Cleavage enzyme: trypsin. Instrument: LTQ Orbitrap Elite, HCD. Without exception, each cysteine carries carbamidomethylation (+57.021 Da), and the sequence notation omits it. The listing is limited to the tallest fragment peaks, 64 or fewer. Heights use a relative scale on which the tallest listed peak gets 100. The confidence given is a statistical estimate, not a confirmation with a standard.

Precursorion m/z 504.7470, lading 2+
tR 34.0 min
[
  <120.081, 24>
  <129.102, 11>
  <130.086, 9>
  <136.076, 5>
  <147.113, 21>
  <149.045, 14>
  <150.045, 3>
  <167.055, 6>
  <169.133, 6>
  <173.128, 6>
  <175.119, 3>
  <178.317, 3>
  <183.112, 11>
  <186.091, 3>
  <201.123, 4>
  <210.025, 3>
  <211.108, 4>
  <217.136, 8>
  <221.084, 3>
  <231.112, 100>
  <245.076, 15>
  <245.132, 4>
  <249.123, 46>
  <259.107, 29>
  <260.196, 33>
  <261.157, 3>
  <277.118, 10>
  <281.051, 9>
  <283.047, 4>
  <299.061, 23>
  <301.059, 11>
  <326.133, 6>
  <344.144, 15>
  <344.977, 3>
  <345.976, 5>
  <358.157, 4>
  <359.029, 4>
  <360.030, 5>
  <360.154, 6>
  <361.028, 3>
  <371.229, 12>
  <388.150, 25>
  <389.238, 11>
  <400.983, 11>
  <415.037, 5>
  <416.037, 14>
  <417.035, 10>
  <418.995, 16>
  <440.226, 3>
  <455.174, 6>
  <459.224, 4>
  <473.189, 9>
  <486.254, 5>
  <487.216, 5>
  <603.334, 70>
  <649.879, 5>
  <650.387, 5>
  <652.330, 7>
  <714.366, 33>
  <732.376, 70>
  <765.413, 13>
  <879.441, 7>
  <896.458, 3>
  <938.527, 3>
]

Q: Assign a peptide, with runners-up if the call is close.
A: EFEVDEIK (99%)

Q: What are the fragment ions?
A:
y1: 147.113
y2: 260.196
y3: 389.238
y5: 603.334
y6: 732.376
y7: 879.441
y7 2+: 440.226
b2: 277.118
y1-H2O: 129.102
y1-NH3: 130.086
y3-H2O: 371.229
y4-H2O: 486.254
y6-H2O: 714.366
b2-H2O: 259.107
b3-H2O: 388.150
b4-H2O: 487.216
a2: 249.123
int DE: 245.076
int EVD-H2O: 326.133
int EVD: 344.144
int DEI: 358.157
int EVDE: 473.189
imm(F): 120.081

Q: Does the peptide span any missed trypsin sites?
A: There are none.

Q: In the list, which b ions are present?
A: b2.